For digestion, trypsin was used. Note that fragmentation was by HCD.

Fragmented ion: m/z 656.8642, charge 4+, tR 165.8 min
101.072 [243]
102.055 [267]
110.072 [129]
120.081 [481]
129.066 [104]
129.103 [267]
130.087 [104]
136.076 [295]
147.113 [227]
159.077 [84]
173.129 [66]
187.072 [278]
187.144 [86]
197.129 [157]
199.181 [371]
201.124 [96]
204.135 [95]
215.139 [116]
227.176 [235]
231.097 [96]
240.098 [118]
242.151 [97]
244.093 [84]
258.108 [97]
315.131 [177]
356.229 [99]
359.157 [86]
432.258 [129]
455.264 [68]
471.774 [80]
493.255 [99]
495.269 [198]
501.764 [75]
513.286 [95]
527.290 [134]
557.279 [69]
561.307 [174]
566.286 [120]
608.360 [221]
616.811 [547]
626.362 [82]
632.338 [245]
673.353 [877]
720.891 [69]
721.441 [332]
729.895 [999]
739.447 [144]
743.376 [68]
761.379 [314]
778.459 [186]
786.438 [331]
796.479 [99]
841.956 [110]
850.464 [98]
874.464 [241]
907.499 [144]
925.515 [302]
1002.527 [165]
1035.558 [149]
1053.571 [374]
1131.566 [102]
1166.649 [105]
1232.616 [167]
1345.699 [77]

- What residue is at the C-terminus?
  Lysine (K)

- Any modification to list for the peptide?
  No, none to report.

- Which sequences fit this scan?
  1. ENIRLLGEQIILTEQLEAEREK - very strong

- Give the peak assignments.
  [(101.07, "immonium Q"), (102.06, "a1"), (129.10, "y1-H2O"), (130.09, "y1-NH3"), (147.11, "y1"), (159.08, "GE-CO internal"), (187.07, "GE internal"), (187.14, "LT-CO internal"), (197.13, "LT-H2O internal"), (199.18, "LL-CO internal"), (215.14, "LT internal"), (227.18, "LL internal"), (231.10, "TE internal"), (240.10, "EQ-H2O internal"), (242.15, "QI internal"), (244.09, "b2"), (258.11, "EQ internal"), (315.13, "GEQ internal"), (359.16, "TEQ internal"), (432.26, "y3"), (493.26, "y8-NH3 2+"), (495.27, "b4-H2O"), (501.76, "y8 2+"), (527.29, "b9 2+"), (557.28, "y9-H2O 2+"), (566.29, "y9 2+"), (616.81, "y10 2+"), (626.36, "b5"), (632.34, "y5"), (673.35, "y11 2+"), (720.89, "y12-H2O 2+"), (721.44, "b6-H2O"), (729.90, "y12 2+"), (739.45, "b6"), (743.38, "y6-H2O"), (761.38, "y6"), (778.46, "b7-H2O"), (786.44, "y13 2+"), (841.96, "y14-NH3 2+"), (850.46, "y14 2+"), (874.46, "y7"), (907.50, "b8-H2O"), (925.52, "b8"), (1002.53, "y8"), (1035.56, "b9-H2O"), (1053.57, "b9"), (1131.57, "y9"), (1166.65, "b10"), (1232.62, "y10"), (1345.70, "y11")]